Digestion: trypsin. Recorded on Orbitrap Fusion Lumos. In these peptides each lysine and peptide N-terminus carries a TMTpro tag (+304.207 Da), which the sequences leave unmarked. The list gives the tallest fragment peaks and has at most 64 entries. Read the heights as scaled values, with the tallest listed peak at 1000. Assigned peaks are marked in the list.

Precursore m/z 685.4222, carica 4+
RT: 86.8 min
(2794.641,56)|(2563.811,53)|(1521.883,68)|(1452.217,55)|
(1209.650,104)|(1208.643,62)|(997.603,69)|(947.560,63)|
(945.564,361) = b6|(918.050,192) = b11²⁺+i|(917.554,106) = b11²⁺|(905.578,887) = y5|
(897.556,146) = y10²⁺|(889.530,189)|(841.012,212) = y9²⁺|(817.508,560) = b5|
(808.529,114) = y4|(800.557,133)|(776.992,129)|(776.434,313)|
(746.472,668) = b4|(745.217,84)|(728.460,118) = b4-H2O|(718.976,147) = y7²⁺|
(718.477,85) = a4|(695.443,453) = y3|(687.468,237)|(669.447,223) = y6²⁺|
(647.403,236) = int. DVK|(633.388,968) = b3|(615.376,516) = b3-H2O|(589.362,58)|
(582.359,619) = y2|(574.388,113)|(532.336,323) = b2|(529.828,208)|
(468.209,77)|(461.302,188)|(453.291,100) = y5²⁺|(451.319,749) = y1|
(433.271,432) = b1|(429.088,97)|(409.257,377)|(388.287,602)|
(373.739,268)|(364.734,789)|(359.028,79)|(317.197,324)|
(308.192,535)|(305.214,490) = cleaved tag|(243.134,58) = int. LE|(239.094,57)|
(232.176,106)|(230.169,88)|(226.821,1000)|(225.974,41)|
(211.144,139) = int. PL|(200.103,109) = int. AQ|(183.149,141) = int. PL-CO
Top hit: QVTIAQLEDVKPLLMK - 99%
Molecular formula: C106[13C]21H219N23[15N]6O33S; Precursor error: -0.0 ppm; Intensity explained: 58%; Stretches of unproven order: E8-D9